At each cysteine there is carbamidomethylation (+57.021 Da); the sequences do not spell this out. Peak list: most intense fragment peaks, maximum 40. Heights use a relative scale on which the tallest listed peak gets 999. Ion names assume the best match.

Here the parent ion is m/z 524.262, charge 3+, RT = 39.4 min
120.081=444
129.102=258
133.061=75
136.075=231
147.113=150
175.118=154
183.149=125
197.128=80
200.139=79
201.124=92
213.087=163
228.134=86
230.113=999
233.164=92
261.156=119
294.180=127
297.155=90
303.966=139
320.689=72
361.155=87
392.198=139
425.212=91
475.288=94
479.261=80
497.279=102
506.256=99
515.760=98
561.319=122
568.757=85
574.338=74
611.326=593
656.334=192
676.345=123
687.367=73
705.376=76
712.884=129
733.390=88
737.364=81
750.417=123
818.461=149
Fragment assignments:
- imm F, 120.081
- y1-18, 129.102
- y1, 147.113
- y2, 294.180
- y8^2, 515.760
- y13^2, 737.364
Candidate: PGDLTGHSDFHLFK
Match confidence: favoured, 70%

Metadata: The sample was sourced from Homo sapiens. Digestion enzyme: trypsin. The spectra come from Q Exactive HF, and fragmentation was by HCD.